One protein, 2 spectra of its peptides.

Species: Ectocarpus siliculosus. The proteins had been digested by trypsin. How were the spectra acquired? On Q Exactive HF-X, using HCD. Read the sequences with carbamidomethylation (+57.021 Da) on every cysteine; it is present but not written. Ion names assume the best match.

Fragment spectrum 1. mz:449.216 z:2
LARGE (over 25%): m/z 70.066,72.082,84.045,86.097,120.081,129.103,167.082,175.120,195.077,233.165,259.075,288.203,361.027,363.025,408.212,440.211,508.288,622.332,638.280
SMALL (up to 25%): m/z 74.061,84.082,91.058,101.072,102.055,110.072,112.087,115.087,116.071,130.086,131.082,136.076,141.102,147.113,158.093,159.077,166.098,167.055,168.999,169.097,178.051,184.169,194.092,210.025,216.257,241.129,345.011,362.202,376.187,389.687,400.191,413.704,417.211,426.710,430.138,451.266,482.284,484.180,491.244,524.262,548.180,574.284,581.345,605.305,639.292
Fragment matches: y1 +R 175.120, y2 +L 288.203, y3 +Y 451.266, y4 +G 508.288, y5 +N 622.332, y1-17 158.093, y5-17 605.305, b2-17 259.075, b4-17 430.138, a1 101.072, precursor-18^2+ 440.211, imm. Q-17 84.045, imm. L/I 86.097, imm. R-17 112.087, imm. Y 136.076
Assignment: QM(+15.99)NGYLR
Match confidence: secure, 99%

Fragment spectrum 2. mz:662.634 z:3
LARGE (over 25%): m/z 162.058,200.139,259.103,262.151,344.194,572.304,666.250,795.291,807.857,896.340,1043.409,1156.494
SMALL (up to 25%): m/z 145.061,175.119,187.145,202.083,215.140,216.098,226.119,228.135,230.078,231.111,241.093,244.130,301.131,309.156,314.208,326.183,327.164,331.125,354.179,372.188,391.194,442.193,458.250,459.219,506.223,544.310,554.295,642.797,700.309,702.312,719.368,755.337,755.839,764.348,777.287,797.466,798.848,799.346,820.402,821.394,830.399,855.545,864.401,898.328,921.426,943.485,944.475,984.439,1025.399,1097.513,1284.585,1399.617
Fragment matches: y1 +R 175.119, y2 +S 262.151, y3 +E 391.194, y4 +D 506.223, y5 +C 666.250, y6 +E 795.291, y7 +T 896.340, y8 +F 1043.409, y9 +I 1156.494, y10 +K 1284.585, y10^2+ 642.797, y11 +D 1399.617, y11^2+ 700.309, y12^2+ +Q 764.348, y13^2+ +S 807.857, y14^2+ +I 864.401, y15^2+ +N 921.426, b2 +GS 145.061, b3 +N 259.103, b4 +I 372.188, b5 +S 459.219, b7 +QD 702.312, b8 +K 830.399, b9 +I 943.485, y6-18 777.287, y8-18 1025.399, y12-18^2+ 755.337, y13-18^2+ 798.848, y13-17^2+ 799.346, b3-18 241.093, b4-18 354.179, b5-17 442.193, a3 231.111, a4 344.194, int(NI-28) 200.139, int(SN) 202.083, int(SQ) 216.098, int(NI) 228.135, int(DK) 244.130, int(SQD) 331.125, y12-18^2+ M+1 755.839
Assignment: GSNISQDKIFTECDESR
Match confidence: secure, 99%

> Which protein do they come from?
Pyruvate kinase (Esi_0349_0012, D7FYR2).

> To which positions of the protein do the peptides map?
GSNISQDKIFTECDESR (7-23), QMNGYLR (439-445).

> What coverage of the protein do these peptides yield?
24 of 504 residues (5%).